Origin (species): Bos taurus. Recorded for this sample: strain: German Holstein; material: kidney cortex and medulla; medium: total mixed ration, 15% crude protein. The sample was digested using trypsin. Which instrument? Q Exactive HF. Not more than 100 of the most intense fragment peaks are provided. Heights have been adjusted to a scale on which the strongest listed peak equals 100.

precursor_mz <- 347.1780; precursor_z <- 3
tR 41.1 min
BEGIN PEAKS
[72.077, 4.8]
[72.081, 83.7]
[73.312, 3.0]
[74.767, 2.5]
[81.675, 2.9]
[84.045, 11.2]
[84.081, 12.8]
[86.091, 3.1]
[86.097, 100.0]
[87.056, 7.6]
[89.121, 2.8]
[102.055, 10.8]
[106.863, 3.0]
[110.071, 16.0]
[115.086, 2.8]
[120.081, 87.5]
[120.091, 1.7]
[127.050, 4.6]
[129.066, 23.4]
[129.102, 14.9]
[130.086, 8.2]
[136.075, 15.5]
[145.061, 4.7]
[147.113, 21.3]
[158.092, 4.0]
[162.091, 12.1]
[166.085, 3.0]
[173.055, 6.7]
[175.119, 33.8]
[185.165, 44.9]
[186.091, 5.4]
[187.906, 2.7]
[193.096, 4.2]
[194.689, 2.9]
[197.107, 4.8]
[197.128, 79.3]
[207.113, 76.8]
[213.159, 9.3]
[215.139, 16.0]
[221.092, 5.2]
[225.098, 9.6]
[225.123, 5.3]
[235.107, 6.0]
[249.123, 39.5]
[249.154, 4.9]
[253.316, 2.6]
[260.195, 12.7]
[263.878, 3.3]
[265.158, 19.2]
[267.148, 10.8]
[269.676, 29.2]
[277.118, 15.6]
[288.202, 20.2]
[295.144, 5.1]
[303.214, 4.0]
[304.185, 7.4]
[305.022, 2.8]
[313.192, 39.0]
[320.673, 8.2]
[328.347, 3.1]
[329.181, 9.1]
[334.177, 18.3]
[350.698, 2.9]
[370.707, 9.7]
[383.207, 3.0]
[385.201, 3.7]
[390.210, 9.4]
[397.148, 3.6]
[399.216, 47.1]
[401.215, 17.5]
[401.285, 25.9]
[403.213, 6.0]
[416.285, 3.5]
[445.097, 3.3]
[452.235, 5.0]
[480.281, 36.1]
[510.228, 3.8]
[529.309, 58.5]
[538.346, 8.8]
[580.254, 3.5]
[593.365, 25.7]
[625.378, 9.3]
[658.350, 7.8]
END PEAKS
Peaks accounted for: y1 +K (147.113), y2 +R (303.214), y4 +PE (529.309), y4++ (265.158), y5 +E (658.350), y6++ +F (403.213), b2 +SF (235.107), y1-H2O (129.102), y1-NH3 (130.086), y5-H2O++ (320.673), a2 (207.113), imm E-H2O (84.045), imm K-NH3 (84.081), imm E (102.055), imm F (120.081)
Leading candidate: SFFEPERK, 0.99
PTMs: none; Elemental formula: C48H70N12O14; Error: -1.2 ppm; Species: Bos taurus; Neutral mass: 1038.512 Da; Order not shown by the fragments: S1-F2, P5-E6